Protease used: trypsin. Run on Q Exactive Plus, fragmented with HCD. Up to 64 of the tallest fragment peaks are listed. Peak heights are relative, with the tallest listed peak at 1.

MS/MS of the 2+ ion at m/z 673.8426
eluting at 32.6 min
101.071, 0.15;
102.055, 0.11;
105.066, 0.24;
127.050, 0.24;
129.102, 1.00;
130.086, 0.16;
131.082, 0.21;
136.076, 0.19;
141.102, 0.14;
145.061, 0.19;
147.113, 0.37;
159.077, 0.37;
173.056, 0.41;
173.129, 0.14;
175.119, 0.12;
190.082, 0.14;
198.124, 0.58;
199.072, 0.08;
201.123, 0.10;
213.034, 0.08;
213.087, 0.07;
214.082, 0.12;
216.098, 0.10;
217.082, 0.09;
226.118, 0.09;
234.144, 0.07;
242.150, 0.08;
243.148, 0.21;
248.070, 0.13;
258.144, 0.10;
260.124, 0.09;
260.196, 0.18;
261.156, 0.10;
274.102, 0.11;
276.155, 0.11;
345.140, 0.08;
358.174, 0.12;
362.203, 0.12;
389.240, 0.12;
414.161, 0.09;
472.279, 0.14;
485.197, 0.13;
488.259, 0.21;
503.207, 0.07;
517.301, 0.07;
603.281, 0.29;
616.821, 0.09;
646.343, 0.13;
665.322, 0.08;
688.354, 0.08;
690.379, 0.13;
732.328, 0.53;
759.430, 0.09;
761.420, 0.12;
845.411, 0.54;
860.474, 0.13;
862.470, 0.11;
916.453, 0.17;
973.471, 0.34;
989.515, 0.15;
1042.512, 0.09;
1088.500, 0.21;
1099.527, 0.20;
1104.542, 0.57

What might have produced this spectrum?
{"[Carbamidomethyl]-GKDETIEQLEK": 0.85, "another sequence or form": 0.15}

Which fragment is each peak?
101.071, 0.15 [Q immonium];
102.055, 0.11 [E immonium];
105.066, 0.24 [unknown];
127.050, 0.24 [unknown];
129.102, 1.00 [y1-18];
130.086, 0.16 [y1-17];
131.082, 0.21 [unknown];
136.076, 0.19 [unknown];
141.102, 0.14 [unknown];
145.061, 0.19 [unknown];
147.113, 0.37 [y1];
159.077, 0.37 [unknown];
173.056, 0.41 [unknown];
173.129, 0.14 [unknown];
175.119, 0.12 [unknown];
190.082, 0.14 [unknown];
198.124, 0.58 [unknown];
199.072, 0.08 [unknown];
201.123, 0.10 [unknown];
213.034, 0.08 [unknown];
213.087, 0.07 [unknown];
214.082, 0.12 [unknown];
216.098, 0.10 [unknown];
217.082, 0.09 [unknown];
226.118, 0.09 [b2-17];
234.144, 0.07 [unknown];
242.150, 0.08 [unknown];
243.148, 0.21 [b2];
248.070, 0.13 [unknown];
258.144, 0.10 [y2-18];
260.124, 0.09 [unknown];
260.196, 0.18 [unknown];
261.156, 0.10 [unknown];
274.102, 0.11 [unknown];
276.155, 0.11 [y2];
345.140, 0.08 [unknown];
358.174, 0.12 [b3];
362.203, 0.12 [unknown];
389.240, 0.12 [y3];
414.161, 0.09 [unknown];
472.279, 0.14 [unknown];
485.197, 0.13 [unknown];
488.259, 0.21 [unknown];
503.207, 0.07 [unknown];
517.301, 0.07 [y4];
603.281, 0.29 [unknown];
616.821, 0.09 [y10^2];
646.343, 0.13 [y5];
665.322, 0.08 [p-17^2];
688.354, 0.08 [unknown];
690.379, 0.13 [unknown];
732.328, 0.53 [unknown];
759.430, 0.09 [y6];
761.420, 0.12 [unknown];
845.411, 0.54 [unknown];
860.474, 0.13 [y7];
862.470, 0.11 [unknown];
916.453, 0.17 [unknown];
973.471, 0.34 [unknown];
989.515, 0.15 [y8];
1042.512, 0.09 [unknown];
1088.500, 0.21 [unknown];
1099.527, 0.20 [unknown];
1104.542, 0.57 [y9]

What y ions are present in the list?
y1, y2, y3, y4, y5, y6, y7, y8, y9 and y10.

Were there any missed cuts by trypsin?
Yes; the enzyme missed 1, after K2.

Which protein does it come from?
Axoneme-associated protein GASP-180 (GL50803_0061565, A0A644EY22, Giardia intestinalis), residues 1084 to 1094; it is shared, with other genes numbering 1.